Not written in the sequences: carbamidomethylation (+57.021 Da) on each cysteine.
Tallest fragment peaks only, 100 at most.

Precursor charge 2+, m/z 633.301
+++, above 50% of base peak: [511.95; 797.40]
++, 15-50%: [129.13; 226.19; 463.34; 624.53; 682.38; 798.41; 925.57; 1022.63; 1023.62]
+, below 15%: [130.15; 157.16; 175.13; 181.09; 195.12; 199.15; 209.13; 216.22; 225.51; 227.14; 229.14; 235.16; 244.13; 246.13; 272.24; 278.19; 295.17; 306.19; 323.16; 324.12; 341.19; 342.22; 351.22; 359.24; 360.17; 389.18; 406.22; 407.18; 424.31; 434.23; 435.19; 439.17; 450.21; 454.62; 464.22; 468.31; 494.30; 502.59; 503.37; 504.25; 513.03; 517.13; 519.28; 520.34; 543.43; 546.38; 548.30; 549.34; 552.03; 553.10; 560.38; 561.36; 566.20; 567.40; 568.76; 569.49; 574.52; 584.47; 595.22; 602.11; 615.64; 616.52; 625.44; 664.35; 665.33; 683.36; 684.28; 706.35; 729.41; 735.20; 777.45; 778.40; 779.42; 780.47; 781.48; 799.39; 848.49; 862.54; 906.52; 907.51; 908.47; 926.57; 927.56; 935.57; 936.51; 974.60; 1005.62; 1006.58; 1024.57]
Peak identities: y1 (175.13), y2 (246.13), y3 (359.24), y4 (519.28), y5 (682.38), y6 (797.40), y7 (925.57), y7(2+) (463.34), y8 (1022.63), y8(2+) (511.95), b2 (244.13), b3 (341.19), y1-H2O (157.16), y2-NH3 (229.14), y5-H2O (664.35), b2-H2O (226.19), b3-H2O (323.16), b5-H2O (566.20), a2 (216.22), p-H2O(2+) (624.53), y4 M+1 (520.34), y5 M+1 (683.36), y6 M+1 (798.41), y7 M+1 (926.57), y8 M+1 (1023.62)
Possible sequences:
#1 ENPKDYCIAR: very high, 99%
Mods: only the fixed ones; Chemical formula: C53H84N16O18S; Protein match: Afadin (AFDN, P55196); Neutral mass: 1264.587 Da; Residues the ladder does not order: E1-N2

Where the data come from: Sample origin: Homo sapiens. Mass spectrometer: Orbitrap Fusion. Low-resolution MS/MS; allow 0.5 m/z on fragment masses.